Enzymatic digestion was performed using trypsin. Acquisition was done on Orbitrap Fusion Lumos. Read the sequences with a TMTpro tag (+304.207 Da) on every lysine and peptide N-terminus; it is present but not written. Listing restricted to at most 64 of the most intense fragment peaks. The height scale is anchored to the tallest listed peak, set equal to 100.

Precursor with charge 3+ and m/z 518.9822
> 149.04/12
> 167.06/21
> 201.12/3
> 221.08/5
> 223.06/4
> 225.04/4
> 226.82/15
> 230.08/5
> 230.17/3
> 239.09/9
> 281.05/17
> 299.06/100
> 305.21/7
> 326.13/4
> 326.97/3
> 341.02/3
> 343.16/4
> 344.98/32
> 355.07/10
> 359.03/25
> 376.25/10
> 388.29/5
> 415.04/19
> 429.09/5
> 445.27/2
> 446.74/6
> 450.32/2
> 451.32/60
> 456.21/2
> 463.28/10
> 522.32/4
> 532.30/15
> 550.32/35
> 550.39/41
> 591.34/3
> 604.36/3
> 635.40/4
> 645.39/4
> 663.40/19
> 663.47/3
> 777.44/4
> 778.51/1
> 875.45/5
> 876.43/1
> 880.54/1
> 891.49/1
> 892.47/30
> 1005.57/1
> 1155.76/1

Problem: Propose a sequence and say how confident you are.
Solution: ASSLNDLVK
Confidence: 0.99

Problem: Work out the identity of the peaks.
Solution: 451.32 -> y1 | 550.39 -> y2 | 663.47 -> y3 | 376.25 -> b1 | 463.28 -> b2 | 550.32 -> b3 | 663.40 -> b4 | 777.44 -> b5 | 892.47 -> b6 | 445.27 -> b2-H2O | 532.30 -> b3-H2O | 645.39 -> b4-H2O | 875.45 -> b6-NH3 | 522.32 -> a3 | 635.40 -> a4 | 201.12 -> internal SL | 230.08 -> internal ND | 343.16 -> internal LND | 305.21 -> tag ion